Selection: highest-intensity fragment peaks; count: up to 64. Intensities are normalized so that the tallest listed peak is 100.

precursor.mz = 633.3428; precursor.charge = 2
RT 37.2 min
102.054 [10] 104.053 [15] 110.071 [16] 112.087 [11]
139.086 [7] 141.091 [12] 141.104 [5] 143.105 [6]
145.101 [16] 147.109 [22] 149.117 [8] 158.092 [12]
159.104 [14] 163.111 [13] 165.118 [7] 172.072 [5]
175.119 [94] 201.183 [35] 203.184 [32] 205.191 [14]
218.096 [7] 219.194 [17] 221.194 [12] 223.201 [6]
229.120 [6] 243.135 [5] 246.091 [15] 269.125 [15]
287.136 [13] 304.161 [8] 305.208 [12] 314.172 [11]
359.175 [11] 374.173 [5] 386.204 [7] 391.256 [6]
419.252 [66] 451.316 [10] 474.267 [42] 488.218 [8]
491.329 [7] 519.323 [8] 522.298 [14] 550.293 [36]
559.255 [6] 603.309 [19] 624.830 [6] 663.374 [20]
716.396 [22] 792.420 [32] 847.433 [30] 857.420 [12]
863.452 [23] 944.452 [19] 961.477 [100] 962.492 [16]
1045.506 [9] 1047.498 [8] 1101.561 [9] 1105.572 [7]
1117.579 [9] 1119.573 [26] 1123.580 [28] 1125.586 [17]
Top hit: [iTRAQ8plex]-NMLEAVER [confident]
Molecular formula: C46[13C]7H92N15[15N]O17S; Calculated monoisotopic mass: 1264.6752 Da; Precursor mass error: -3.3 ppm; Cleavages seen: 7 of 7; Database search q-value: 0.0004; Observed mass: 1264.671 Da; Residues whose order the peaks leave open: none
Fragment matches:
m/z 102.05: imm. E
m/z 104.05: imm. M
m/z 112.09: imm. R-NH3
m/z 158.09: y1-NH3
m/z 175.12: y1
m/z 229.12: y4-NH3 2+
m/z 243.14: int. LE
m/z 287.14: y2-NH3
m/z 304.16: y2
m/z 314.17: int. LEA
m/z 374.17: int. MLE
m/z 386.20: y3-NH3
m/z 391.26: a1
m/z 419.25: b1
m/z 474.27: y4
m/z 522.30: a2
m/z 550.29: b2
m/z 603.31: y5
m/z 624.83: precursor-NH3 2+
m/z 663.37: b3
m/z 716.40: y6
m/z 792.42: b4
m/z 847.43: y7
m/z 863.45: b5

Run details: Derived from Capra hircus. The sample: strain: Anhui white goat; material: ovary; itraq mix: prepubertal and pubertal ovaries. Proteins were cut into peptides with trypsin. These spectra were measured on Q Exactive HF.